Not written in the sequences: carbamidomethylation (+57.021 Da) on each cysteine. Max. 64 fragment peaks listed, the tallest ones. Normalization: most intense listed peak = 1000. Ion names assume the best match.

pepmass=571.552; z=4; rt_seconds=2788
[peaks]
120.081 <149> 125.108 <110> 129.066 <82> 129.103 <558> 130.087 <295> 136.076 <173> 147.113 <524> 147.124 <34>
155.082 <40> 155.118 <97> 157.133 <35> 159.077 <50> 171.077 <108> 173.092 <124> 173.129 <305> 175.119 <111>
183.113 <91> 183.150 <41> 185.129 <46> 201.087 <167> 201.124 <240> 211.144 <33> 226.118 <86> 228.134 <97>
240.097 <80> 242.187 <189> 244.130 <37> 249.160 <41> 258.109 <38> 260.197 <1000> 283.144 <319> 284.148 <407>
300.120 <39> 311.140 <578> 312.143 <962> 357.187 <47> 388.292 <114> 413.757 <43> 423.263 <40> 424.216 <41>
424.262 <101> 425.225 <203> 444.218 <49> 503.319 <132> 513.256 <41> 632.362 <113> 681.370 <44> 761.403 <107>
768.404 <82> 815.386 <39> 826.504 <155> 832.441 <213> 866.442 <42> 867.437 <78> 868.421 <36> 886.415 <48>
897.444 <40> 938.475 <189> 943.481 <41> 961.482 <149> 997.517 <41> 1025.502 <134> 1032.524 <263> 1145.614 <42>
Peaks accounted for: 147.113: y1, 260.197: y2, 388.292: y3, 503.319: y4, 632.362: y5, 761.403: y6, 832.441: y7, 961.482: y8, 1032.524: y9, 1145.614: y10, 425.225: y11^3+, 201.124: b2, 129.103: y1-H2O, 130.087: y1-NH3, 242.187: y2-H2O, 943.481: y8-H2O, 997.517: y17-H2O^2+, 183.113: b2-H2O, 173.129: a2, 357.187: internal AER, 444.218: internal SAER
Hits:
1) LSAERPLNEQIAEAEEDKIK	99%
Mods: none
From protein: Secretogranin-3 (SCG3, Q8WXD2)
Taxon: Homo sapiens
Order taken from the database: L1-S2, A3-E9

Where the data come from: organism=Homo sapiens. Frag. method: HCD.